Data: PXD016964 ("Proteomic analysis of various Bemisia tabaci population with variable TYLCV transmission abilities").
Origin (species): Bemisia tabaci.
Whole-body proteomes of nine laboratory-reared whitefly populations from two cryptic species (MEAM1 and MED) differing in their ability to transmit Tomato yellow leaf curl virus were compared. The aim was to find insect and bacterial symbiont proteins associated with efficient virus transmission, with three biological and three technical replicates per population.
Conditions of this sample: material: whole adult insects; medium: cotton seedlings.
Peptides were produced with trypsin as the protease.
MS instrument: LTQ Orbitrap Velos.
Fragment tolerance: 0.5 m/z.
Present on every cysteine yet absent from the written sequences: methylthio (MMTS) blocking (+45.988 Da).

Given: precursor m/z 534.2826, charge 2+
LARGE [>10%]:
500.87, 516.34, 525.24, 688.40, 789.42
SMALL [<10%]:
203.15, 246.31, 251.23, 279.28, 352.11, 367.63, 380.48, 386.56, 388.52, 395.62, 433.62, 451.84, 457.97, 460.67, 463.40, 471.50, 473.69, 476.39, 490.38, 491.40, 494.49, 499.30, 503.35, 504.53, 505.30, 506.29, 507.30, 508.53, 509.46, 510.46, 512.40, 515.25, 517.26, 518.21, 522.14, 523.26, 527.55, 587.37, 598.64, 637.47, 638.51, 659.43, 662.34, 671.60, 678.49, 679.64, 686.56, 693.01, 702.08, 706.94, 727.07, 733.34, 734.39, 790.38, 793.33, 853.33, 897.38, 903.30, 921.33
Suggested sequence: FMTTAQIQK
How sure: confident
Modified residues: none
Elemental formula: C47H78N12O14S
Calculated mass: 1066.5481 Da
Backbone bonds with an ion: 5 of 8
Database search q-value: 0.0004
Observed mass: 1066.551 Da
Residues the ladder does not order: F1-M2, Q6-Q8
Marked peaks: 251.23 a2, 352.11 a3, 516.34 y4, 517.26 y4 13C, 525.24 p-H2O++, 587.37 y5, 662.34 b6-H2O, 688.40 y6, 789.42 y7, 790.38 y7 13C, 921.33 b8